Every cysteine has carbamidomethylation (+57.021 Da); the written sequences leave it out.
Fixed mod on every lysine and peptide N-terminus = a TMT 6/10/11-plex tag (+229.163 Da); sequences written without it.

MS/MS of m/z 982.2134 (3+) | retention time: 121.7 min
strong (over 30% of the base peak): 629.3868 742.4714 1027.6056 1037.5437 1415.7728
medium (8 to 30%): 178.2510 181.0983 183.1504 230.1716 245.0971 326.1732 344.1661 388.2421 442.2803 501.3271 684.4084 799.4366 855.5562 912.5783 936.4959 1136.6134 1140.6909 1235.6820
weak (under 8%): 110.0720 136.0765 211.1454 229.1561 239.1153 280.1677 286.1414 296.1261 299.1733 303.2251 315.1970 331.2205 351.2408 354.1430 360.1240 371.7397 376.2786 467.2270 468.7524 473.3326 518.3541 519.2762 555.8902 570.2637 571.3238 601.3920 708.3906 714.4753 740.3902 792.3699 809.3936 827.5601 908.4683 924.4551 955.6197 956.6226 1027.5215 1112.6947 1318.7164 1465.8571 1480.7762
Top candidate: TGLQLIGDIPLDPM(+15.99)VVTHDLEGRPL, 80%; alternatively TGLQLIGDIPLDP(+15.99)MVVTHDLEGRPL, 20%
The site of the modification is ambiguous.
Protein match: Cobyrinic acid ac-diamide synthase (Dhaf_2794, B8FX99); Protein positions: 205-229; Organism: Desulfitobacterium hafniense
Ion assignments (top candidate): 229.1561 = y_2 | 442.2803 = y_4 | 571.3238 = y_5 | 684.4084 = y_6 | 799.4366 = y_7 | 936.4959 = y_8 | 468.7524 = y_8²⁺ | 1037.5437 = y_9 | 519.2762 = y_9²⁺ | 1136.6134 = y_10 | 1235.6820 = y_11 | 740.3902 = y_13²⁺ | 331.2205 = b_1 | 388.2421 = b_2 | 501.3271 = b_3 | 629.3868 = b_4 | 742.4714 = b_5 | 855.5562 = b_6 | 912.5783 = b_7 | 1027.6056 = b_8 | 1140.6909 = b_9 | 1465.8571 = b_12 | 211.1454 = y_2-H2O | 1318.7164 = y_12-CH4SO | 1415.7728 = y_13-CH4SO | 708.3906 = y_13-CH4SO²⁺ | 303.2251 = a_1 | 473.3326 = a_3 | 601.3920 = a_4 | 714.4753 = a_5 | 827.5601 = a_6 | 1112.6947 = a_9 | 239.1153 = internal TH | 245.0971 = internal PM(+15.99) | 286.1414 = internal IGD | 299.1733 = internal GLQ | 326.1732 = internal DIP | 344.1661 = internal PM(+15.99)V | 354.1430 = internal THD | 360.1240 = internal DPM(+15.99) | 467.2270 = internal THDL | 570.2637 = internal PLDPM(+15.99) | 110.0720 = immonium H | 230.1716 = cleaved tag

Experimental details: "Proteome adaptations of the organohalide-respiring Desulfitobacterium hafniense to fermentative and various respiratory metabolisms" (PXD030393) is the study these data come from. Sample species: Desulfitobacterium hafniense DCB-2. Sample details: strain: DCB-2; material: cells; extract: OFF-Gel peptide fraction; fraction: 01. Digestion was done with trypsin. Setup: Orbitrap Fusion Lumos, HCD.